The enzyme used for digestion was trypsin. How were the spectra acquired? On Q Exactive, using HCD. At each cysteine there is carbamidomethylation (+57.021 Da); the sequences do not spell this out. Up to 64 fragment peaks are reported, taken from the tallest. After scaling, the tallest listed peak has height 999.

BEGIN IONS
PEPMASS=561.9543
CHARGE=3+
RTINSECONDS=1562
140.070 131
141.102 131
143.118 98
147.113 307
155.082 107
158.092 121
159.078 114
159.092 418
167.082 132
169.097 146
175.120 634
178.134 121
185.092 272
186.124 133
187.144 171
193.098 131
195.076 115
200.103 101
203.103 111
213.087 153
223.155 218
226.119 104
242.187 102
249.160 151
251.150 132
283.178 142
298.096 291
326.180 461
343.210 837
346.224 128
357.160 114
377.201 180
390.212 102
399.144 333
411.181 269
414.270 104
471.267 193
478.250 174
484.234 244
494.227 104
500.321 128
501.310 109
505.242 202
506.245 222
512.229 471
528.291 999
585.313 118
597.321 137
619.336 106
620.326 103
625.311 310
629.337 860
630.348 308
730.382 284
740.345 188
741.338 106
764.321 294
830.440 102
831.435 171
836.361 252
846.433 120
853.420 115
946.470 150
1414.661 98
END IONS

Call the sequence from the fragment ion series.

Precursor m/z 561.9543 at 3+ works out to 1682.841 Da neutral mass.

y series, C-terminal residue first, counted from water plus a proton (19.018):
y1 175.120: +156.102 = R
y3 343.210: +168.090 = a gap, perhaps A + P
y4 471.267: +128.057 = Q
y5 528.291: +57.024 = G
y6 629.337: +101.046 = T
y7 730.382: +101.045 = T
y8 831.435: +101.053 = T
y9 946.470: +115.035 = D
Final y -> MH+: 737.38 = an open gap

Take a proton (1.007) as the start and read the b series from the N-terminus:
b ion 512.229: +511.222 = an open gap
b ion 625.311: +113.082 = L/I
b ion 853.420: +228.109 = a gap, perhaps D + L/I, or E + V, or M + P

b 625.311 plus y 946.470 differs from the neutral mass plus two protons by 113.07 = L/I

Sequence with mass gaps: {511.222}LLDTTTGQ{168.090}R. Mass does not tell L from I, so L stands for either.

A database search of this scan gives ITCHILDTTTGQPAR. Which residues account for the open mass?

511.222: ITC[Carbamidomethyl]H, 511.221 by calculation
168.090: PA, 168.090 by calculation
Calculated mass 1682.841 Da; observed 1682.841 Da.

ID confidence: very high
Fragment assignments: 528.29 = y5 | 629.34 = y6 | 343.21 = y3 | 175.12 = y1 | 512.23 = b4 | 326.18 = y3-NH3 | 399.14 = int. TCH | 625.31 = b5 | 298.10 = int. CH | 730.38 = y7 | 185.09 = int. TT-H2O | 411.18 = int. CHI | 484.23 = a4 | 223.16 = int. HI-CO | 471.27 = y4 | 187.14 = a2 | 831.44 = y8 | 946.47 = y9 | 169.10 = int. PA | 597.32 = a5 | 251.15 = int. HI | 141.10 = int. PA-CO | 158.09 = y1-NH3 | 853.42 = b7 | 357.16 = b3-H2O | 159.08 = int. TG | 203.10 = int. TT | 494.23 = b4-H2O | 226.12 = int. QP